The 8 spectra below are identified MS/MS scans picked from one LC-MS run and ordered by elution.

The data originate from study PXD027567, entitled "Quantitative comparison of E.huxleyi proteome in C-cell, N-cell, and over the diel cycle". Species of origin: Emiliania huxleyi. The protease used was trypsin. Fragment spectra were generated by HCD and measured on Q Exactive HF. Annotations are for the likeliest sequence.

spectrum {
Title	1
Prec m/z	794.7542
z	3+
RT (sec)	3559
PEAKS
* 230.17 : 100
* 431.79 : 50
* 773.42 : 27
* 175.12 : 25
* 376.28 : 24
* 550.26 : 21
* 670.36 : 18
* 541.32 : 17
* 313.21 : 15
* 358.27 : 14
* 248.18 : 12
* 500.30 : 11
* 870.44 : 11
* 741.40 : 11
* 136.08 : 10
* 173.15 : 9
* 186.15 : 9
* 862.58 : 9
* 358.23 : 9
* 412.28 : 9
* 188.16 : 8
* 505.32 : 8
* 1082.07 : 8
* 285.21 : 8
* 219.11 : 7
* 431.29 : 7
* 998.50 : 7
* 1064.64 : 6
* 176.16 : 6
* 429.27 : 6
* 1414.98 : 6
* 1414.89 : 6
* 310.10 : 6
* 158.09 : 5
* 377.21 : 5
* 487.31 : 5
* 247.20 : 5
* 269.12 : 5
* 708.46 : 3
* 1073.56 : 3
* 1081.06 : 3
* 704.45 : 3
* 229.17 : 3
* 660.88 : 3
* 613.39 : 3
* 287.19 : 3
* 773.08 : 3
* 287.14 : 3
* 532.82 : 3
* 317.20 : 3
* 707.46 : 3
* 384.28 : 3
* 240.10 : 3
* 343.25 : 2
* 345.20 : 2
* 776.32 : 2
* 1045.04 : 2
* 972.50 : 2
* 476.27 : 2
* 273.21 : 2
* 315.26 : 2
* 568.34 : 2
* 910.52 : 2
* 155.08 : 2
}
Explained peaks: {"376.28": "y1 +K(+229.16)", "505.32": "y2 +E", "862.58": "y3 +K(+229.16)", "431.79": "y3++", "1064.64": "y5 +SD", "532.82": "y5++", "568.34": "y6++ +A", "660.88": "y8++ +NA", "377.21": "b1 +(+229.16)-M(+15.99)", "476.27": "b2 +V", "358.27": "y1-H2O", "487.31": "y2-H2O", "412.28": "b2-CH4SO", "541.32": "b3-CH4SO", "670.36": "b4-CH4SO", "741.40": "b5-CH4SO", "870.44": "b6-CH4SO", "998.50": "b7-CH4SO", "773.42": "precursor-CH4SO+++", "230.17": "cleaved tag"}
Peptide candidates: {"(+229.16)-M(+15.99)VEEAEQNAASDK(+229.16)EK(+229.16)": "99%"}
Molecular formula: C91[13C]12H171N22[15N]3O36S
Mass error: +2.3 ppm
Observed mass: 2381.241 Da

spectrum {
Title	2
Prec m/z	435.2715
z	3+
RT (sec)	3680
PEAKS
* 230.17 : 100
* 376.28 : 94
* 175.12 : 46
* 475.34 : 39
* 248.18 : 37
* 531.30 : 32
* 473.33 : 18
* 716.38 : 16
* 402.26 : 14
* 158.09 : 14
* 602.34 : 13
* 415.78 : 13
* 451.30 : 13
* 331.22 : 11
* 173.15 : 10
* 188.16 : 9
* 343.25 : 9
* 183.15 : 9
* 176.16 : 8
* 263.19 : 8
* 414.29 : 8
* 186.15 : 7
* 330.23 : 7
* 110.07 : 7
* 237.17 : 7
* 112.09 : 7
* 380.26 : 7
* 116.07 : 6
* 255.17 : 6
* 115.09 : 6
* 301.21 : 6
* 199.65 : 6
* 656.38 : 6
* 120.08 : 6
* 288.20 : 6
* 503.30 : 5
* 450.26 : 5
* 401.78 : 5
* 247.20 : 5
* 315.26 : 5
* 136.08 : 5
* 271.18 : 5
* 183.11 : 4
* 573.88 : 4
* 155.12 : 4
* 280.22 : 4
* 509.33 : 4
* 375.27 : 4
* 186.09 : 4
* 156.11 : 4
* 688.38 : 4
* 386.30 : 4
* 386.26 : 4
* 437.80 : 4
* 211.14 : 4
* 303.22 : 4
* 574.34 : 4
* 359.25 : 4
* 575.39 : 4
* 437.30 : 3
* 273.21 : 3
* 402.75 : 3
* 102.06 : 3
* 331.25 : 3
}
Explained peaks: {"376.28": "y1 +K(+229.16)", "475.34": "y2 +V", "331.22": "b1 +(+229.16)-T", "402.26": "b2 +A", "531.30": "b3 +E", "602.34": "b4 +A", "716.38": "b5 +N", "359.25": "y1-NH3", "303.22": "a1", "503.30": "a3", "574.34": "a4", "688.38": "a5", "102.06": "immonium E", "230.17": "cleaved tag"}
Peptide candidates: {"(+229.16)-TAEANIVK(+229.16)": "99%"}
Molecular formula: C52[13C]8H104N12[15N]2O17
Mass error: +1.1 ppm
Observed mass: 1302.793 Da

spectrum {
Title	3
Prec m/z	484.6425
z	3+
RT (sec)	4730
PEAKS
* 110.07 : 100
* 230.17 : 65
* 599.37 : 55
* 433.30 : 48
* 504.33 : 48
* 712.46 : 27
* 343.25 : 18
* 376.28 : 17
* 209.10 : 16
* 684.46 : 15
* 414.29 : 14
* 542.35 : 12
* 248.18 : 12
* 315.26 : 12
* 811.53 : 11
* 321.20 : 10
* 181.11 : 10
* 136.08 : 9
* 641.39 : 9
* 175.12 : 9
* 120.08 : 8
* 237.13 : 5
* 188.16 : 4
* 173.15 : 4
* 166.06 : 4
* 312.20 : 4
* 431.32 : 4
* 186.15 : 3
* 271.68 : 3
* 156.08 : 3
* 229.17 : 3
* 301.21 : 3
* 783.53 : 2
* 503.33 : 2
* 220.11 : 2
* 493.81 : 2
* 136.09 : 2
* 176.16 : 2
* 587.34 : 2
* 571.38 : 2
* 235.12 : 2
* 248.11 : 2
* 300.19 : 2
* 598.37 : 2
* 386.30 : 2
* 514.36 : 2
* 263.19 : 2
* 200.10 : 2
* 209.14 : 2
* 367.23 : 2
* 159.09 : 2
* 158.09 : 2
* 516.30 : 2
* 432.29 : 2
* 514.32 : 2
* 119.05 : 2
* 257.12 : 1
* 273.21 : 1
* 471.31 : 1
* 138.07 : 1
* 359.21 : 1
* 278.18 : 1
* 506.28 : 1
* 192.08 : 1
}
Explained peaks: {"376.28": "y1 +K(+229.16)", "433.30": "y2 +G", "504.33": "y3 +A", "641.39": "y4 +H", "321.20": "y4++", "343.25": "b1 +(+229.16)-I", "414.29": "b2 +A", "542.35": "b3 +Q", "599.37": "b4 +G", "712.46": "b5 +L", "811.53": "b6 +V", "315.26": "a1", "386.30": "a2", "514.36": "a3", "571.38": "a4", "684.46": "a5", "783.53": "a6", "181.11": "internal HA-CO", "200.10": "internal AQ", "209.10": "internal HA", "209.14": "internal VH-CO", "237.13": "internal VH", "257.12": "internal AQG", "110.07": "immonium H", "230.17": "cleaved tag"}
Peptide candidates: {"(+229.16)-IAQGLVHAGK(+229.16)": "99%"}
Molecular formula: C60[13C]8H116N16[15N]2O16
Mass error: +2.1 ppm
Observed mass: 1450.906 Da

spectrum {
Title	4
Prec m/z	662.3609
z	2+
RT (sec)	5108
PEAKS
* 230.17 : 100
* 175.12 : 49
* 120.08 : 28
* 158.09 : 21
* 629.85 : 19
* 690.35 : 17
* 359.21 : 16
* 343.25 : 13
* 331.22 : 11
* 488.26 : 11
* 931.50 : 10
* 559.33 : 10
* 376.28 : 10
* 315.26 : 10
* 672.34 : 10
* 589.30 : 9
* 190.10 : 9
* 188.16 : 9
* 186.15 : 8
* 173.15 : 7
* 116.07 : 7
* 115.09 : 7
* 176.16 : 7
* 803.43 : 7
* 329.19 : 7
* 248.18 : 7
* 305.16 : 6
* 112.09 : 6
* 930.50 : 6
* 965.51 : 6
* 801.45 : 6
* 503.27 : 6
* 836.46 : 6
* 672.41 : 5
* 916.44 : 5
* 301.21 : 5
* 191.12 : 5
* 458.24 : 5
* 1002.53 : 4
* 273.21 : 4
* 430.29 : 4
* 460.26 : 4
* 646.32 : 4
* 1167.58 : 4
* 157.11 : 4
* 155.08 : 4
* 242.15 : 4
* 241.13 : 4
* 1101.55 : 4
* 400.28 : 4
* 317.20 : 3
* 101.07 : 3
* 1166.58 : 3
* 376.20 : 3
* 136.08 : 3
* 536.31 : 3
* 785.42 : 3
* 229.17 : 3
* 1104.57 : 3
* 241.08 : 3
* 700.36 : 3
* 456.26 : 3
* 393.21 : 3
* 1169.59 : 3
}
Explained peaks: {"175.12": "y1 +R", "836.46": "y7", "965.51": "y8 +E", "359.21": "b1 +(+229.16)-E", "488.26": "b2 +E", "589.30": "b3 +T", "690.35": "b4 +T", "803.43": "b5 +L", "931.50": "b6 +Q", "1002.53": "b7 +A", "157.11": "y1-H2O", "158.09": "y1-NH3", "305.16": "y2-NH3", "376.20": "y3-NH3", "672.34": "b4-H2O", "785.42": "b5-H2O", "331.22": "a1", "460.26": "a2", "101.07": "immonium Q", "112.09": "immonium R-NH3", "120.08": "immonium F", "230.17": "cleaved tag"}
Peptide candidates: {"(+229.16)-EETTLQAFR": "99%"}
Molecular formula: C55[13C]4H95N14[15N]O19
Mass error: +3.0 ppm
Observed mass: 1322.707 Da

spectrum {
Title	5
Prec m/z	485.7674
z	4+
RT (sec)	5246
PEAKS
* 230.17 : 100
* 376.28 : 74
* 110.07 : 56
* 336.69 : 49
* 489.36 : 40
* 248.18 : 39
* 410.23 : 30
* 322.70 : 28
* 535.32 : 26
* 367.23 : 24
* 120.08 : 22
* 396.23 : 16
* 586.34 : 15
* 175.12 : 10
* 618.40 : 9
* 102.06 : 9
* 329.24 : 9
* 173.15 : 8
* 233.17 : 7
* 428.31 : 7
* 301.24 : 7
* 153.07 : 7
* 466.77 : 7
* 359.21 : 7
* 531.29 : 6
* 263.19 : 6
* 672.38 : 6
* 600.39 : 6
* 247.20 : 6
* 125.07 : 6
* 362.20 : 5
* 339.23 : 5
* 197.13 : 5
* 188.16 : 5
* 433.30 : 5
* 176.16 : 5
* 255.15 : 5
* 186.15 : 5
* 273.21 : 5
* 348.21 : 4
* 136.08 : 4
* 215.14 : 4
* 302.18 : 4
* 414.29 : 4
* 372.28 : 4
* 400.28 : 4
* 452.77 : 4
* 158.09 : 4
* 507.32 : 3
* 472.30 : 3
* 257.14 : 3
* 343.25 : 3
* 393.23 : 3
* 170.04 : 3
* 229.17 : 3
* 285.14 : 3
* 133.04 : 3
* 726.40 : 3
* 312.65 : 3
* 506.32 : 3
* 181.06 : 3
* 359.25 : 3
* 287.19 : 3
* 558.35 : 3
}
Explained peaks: {"376.28": "y1 +K(+229.16)", "489.36": "y2 +L", "618.40": "y3 +E", "367.23": "b1 +(+229.16)-H", "535.32": "b3 +PA", "672.38": "b4 +H", "336.69": "b4++", "410.23": "b5++ +F", "466.77": "b6++ +L", "531.29": "b7++ +E", "359.25": "y1-NH3", "600.39": "y3-H2O", "339.23": "a1", "507.32": "a3", "257.14": "internal HF-CO", "285.14": "internal HF", "102.06": "immonium E", "110.07": "immonium H", "120.08": "immonium F", "133.04": "immonium C(cam)", "230.17": "cleaved tag"}
Peptide candidates: {"(+229.16)-HPAHFLEC(+57.02)TELK(+229.16)": "99%"}
Molecular formula: C82[13C]8H140N20[15N]2O23S
Mass error: +0.7 ppm
Observed mass: 1939.040 Da

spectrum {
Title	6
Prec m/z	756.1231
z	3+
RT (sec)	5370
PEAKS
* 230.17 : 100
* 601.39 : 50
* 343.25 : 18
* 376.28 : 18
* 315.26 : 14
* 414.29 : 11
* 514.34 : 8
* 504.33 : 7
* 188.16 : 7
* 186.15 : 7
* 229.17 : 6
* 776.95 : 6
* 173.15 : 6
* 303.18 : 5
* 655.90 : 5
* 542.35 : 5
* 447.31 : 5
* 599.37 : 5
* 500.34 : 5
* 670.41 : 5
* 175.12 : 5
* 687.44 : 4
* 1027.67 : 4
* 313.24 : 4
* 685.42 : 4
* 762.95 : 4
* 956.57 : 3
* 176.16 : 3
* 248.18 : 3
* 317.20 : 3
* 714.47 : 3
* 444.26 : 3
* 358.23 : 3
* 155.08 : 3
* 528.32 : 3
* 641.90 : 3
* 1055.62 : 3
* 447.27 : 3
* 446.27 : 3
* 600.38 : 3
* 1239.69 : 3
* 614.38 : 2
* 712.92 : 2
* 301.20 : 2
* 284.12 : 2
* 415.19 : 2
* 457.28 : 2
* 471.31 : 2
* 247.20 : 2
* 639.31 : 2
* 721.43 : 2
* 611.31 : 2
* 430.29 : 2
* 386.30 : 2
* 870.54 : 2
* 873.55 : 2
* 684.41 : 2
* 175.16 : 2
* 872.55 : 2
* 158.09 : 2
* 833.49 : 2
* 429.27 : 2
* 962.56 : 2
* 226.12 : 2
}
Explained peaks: {"376.28": "y1 +K(+229.16)", "447.31": "y2 +A", "504.33": "y3 +G", "601.39": "y4 +P", "301.20": "y4++", "714.47": "y5 +L", "956.57": "y8 +GGQ", "1239.69": "y11 +PGE", "962.56": "y16++", "343.25": "b1 +(+229.16)-I", "414.29": "b2 +A", "542.35": "b3 +Q", "599.37": "b4 +G", "670.41": "b5 +A", "1027.67": "b6 +K(+229.16)", "514.34": "b6++", "655.90": "b9++ +PGE", "684.41": "b10++ +G", "712.92": "b11++ +G", "776.95": "b12++ +Q", "833.49": "b13++ +L", "430.29": "y2-NH3", "315.26": "a1", "386.30": "a2", "155.08": "internal PG", "226.12": "internal PGA", "284.12": "internal PGE", "614.38": "internal QGAK(+229.16)", "230.17": "cleaved tag"}
Peptide candidates: {"(+229.16)-IAQGAK(+229.16)PGEGGQLPGAK(+229.16)": "99%"}
Molecular formula: C92[13C]12H175N24[15N]3O28
Mass error: +2.7 ppm
Observed mass: 2265.347 Da

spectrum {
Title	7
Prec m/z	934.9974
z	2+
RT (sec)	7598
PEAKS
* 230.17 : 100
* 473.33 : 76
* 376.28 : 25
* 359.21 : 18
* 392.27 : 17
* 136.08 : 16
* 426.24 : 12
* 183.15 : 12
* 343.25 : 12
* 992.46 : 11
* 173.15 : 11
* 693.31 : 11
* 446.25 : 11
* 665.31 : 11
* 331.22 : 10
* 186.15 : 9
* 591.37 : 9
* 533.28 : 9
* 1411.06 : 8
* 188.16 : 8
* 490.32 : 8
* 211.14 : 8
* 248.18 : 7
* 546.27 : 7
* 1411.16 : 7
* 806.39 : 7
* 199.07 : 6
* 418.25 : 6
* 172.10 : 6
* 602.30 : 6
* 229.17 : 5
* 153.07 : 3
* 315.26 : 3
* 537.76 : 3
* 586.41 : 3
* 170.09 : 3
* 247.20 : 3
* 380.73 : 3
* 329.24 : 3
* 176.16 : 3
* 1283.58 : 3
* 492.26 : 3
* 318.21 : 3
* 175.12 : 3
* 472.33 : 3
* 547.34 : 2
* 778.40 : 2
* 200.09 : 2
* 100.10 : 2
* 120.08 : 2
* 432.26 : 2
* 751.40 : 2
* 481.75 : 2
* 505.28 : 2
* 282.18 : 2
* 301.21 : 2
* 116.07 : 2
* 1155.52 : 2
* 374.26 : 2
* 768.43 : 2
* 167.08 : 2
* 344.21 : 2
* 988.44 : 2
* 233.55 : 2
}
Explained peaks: {"376.28": "y1 +K(+229.16)", "473.33": "y2 +P", "586.41": "y3 +L", "359.21": "b1 +(+229.16)-E", "446.25": "b2 +S", "533.28": "b3 +S", "693.31": "b4 +C(+57.02)", "806.39": "b5 +I", "992.46": "b7 +EG", "1155.52": "b8 +Y", "1283.58": "b9 +Q", "331.22": "a1", "418.25": "a2", "505.28": "a3", "665.31": "a4", "778.40": "a5", "136.08": "immonium Y", "230.17": "cleaved tag"}
Peptide candidates: {"(+229.16)-ESSC(+57.02)IEGYQLPK(+229.16)": "99%"}
Molecular formula: C76[13C]8H135N17[15N]2O26S
Mass error: +2.5 ppm
Observed mass: 1867.980 Da

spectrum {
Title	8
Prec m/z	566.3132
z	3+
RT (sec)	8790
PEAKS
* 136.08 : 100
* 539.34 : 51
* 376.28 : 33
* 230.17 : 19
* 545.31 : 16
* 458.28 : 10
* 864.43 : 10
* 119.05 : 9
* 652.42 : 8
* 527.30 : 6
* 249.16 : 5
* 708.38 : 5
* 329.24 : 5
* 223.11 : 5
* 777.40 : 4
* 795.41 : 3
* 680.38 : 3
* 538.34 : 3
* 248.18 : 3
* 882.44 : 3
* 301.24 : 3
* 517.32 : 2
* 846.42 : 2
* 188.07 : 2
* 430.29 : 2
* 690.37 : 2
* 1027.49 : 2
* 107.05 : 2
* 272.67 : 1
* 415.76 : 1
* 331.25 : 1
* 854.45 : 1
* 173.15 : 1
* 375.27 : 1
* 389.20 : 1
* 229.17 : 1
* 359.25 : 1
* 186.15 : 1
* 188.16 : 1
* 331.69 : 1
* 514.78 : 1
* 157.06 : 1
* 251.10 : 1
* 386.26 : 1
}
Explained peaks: {"376.28": "y1 +K(+229.16)", "539.34": "y2 +Y", "652.42": "y3 +I", "329.24": "b1 +(+229.16)-V", "458.28": "b2 +E", "545.31": "b3 +S", "708.38": "b4 +Y", "795.41": "b5 +S", "882.44": "b6 +S", "359.25": "y1-NH3", "527.30": "b3-H2O", "690.37": "b4-H2O", "777.40": "b5-H2O", "864.43": "b6-H2O", "1027.49": "b7-H2O", "301.24": "a1", "430.29": "a2", "517.32": "a3", "680.38": "a4", "854.45": "a6", "223.11": "internal SY-CO", "251.10": "internal SY", "136.08": "immonium Y", "230.17": "cleaved tag"}
Peptide candidates: {"(+229.16)-VESYSSYIYK(+229.16)": "99%"}
Molecular formula: C74[13C]8H123N13[15N]2O23
Mass error: +3.1 ppm
Observed mass: 1695.918 Da